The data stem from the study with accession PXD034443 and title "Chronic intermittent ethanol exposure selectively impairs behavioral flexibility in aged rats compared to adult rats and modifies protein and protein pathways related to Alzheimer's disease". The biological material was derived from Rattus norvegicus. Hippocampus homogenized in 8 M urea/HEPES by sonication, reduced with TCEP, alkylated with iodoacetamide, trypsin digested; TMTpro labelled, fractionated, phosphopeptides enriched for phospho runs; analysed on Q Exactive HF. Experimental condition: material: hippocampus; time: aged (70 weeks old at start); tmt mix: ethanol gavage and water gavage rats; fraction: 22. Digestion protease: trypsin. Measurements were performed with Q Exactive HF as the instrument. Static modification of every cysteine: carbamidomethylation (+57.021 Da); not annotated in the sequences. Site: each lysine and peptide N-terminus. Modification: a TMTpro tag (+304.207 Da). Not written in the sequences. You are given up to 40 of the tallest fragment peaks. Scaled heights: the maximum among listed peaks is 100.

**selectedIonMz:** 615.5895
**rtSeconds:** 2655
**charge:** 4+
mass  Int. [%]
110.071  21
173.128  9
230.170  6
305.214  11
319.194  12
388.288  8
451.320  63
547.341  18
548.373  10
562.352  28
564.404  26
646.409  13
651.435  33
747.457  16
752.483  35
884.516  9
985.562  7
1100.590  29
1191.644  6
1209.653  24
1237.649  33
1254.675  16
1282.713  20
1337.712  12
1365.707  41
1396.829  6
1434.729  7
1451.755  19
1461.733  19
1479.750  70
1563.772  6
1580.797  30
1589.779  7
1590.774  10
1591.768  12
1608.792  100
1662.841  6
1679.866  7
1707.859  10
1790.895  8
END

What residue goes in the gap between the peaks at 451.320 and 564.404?
Difference 113.084, in line with leucine or isoleucine (L/I) (residue mass 113.084).

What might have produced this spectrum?
1) LEVTHTDHQNEVTSLK - confident

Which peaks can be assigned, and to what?
451.320 -> y1, 564.404 -> y2, 651.435 -> y3, 752.483 -> y4, 547.341 -> b2, 646.409 -> b3, 747.457 -> b4, 884.516 -> b5, 985.562 -> b6, 1100.590 -> b7, 1237.649 -> b8, 1365.707 -> b9, 1479.750 -> b10, 1608.792 -> b11, 1707.859 -> b12, 1461.733 -> b10-H2O, 1590.774 -> b11-H2O, 1591.768 -> b11-NH3, 1790.895 -> b13-H2O, 1209.653 -> a8, 1337.712 -> a9, 1451.755 -> a10, 1580.797 -> a11, 1679.866 -> a12, 110.071 -> H immonium, 305.214 -> tag ion

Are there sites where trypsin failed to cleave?
None.

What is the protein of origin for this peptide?
CAP-Gly domain-containing linker protein 1 (Clip1, Q9JK25), residues 547 to 562; it is shared, with other genes numbering 1.

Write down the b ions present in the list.
b2, b3, b4, b5, b6, b7, b8, b9, b10, b11 and b12.

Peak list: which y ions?
y1, y2, y3 and y4.